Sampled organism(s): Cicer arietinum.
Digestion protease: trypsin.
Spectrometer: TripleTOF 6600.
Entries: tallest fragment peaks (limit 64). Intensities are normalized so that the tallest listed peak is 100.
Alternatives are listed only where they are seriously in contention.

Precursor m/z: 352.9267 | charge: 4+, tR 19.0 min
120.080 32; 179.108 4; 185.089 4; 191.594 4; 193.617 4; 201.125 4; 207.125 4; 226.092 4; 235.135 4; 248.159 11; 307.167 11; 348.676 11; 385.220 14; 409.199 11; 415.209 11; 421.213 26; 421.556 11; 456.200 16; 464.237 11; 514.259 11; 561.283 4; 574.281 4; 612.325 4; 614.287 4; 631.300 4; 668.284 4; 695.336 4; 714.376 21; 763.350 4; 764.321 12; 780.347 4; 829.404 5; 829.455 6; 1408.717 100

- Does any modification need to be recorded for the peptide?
  No modification to report.

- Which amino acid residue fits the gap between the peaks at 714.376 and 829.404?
  For a gap of 115.028, the match is aspartate (D), with residue mass 115.027.

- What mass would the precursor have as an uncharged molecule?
  Neutral mass: 1407.678 Da; formula: (m/z − 1.00728) × 4.

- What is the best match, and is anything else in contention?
  FPHTPDTDIHTK
How sure: 0.99
Not ruled out: n/a

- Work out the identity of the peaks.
  immonium F (120.080), b(3)^2 (191.594), y(2) (248.159), y(5)^2 (307.167), precursor-NH3^4 (348.676), y(3) (385.220), y(7)^2 (415.209), y(11)^3 (421.213), b(8)^2 (456.200), y(9)^2 (514.259), y(10)-NH3^2 (574.281), y(11)^2 (631.300), y(6) (714.376), y(7) (829.404)

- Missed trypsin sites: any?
  No.